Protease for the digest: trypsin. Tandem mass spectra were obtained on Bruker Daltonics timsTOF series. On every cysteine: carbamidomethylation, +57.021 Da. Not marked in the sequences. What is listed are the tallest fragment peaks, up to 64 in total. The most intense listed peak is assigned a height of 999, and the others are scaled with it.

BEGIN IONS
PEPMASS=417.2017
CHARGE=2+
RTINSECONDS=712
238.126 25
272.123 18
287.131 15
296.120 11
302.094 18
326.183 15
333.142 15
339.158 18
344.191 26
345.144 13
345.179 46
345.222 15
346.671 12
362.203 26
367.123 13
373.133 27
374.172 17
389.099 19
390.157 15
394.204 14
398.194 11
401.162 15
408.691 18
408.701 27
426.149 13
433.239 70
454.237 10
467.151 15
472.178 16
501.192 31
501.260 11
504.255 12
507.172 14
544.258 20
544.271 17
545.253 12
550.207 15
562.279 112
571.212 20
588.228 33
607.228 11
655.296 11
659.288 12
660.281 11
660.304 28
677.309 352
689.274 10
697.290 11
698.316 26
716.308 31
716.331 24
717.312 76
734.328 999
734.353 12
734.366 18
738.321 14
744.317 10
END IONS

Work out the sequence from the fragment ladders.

The precursor m/z of 417.2017 at charge 2+ translates to a neutral mass of 832.389 Da.

Starting from water plus a proton (19.018), the y series reads from the C-terminus:
y? 362.203: +343.185 = an unassigned stretch
y? 433.239: +71.036 = A
y? 562.279: +129.040 = E
y? 677.309: +115.030 = D
y? 734.328: +57.019 = G
Taking the last y ion from MH+ leaves 99.07 = V

Series: b; read from: N-terminus; start: a proton (1.007):
b? 272.123: +271.116 = possibly D + R
b? 401.162: +129.039 = E

These steps get as far as VGDEA<gap 343.185>, leaving the gaps open.

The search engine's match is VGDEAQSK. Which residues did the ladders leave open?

343.185: QSK, 343.186 by calculation
Peptide mass: 832.393 Da (calculated).

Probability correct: 99%
Fragment annotation:
362.203	y3
433.239	y4
562.279	y5
677.309	y6
339.158	y6(2+)
734.328	y7
272.123	b3
401.162	b4
344.191	y3-H2O
345.179	y3-NH3
544.271	y5-H2O
545.253	y5-NH3
659.288	y6-H2O
660.281	y6-NH3
717.312	y7-NH3
408.691	prec-NH3(2+)
287.131	int AQS
302.094	int GDE
373.133	int GDEA